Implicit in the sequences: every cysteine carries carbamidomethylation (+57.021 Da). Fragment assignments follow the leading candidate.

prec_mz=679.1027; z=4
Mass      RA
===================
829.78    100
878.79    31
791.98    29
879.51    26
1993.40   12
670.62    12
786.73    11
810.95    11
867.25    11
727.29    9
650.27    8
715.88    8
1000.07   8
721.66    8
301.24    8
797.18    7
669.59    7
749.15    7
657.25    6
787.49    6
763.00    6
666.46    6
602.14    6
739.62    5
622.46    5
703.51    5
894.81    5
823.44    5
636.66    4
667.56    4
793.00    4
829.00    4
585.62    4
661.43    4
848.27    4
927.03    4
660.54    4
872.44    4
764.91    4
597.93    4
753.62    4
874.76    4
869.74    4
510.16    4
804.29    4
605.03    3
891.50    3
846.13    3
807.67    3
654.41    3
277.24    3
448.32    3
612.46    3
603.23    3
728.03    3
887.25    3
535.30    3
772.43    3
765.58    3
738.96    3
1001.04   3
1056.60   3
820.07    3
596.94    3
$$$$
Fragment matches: 670.62 = b13 2+, 791.98 = y22 3+, 829.78 = y23 3+, 1000.07 = b19 2+, 1056.60 = b20 2+
Peptide call: VQLSAAHSESDVDRAVDAFIEIGRK
How sure: high
Chemical formula: C116H189N35O40; Mass error: -0.5 ppm; Explained intensity: 31%; Backbone bonds with an ion: 5 of 24; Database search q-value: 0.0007; Neutral mass: 2712.382 Da; Residues whose order the peaks leave open: V1-Q2, S4-D13, R14-F19, E21-K25

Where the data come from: Sample source (organism): Magallana gigas. The protease used was trypsin. Expect fragment mass errors of up to 0.5 m/z.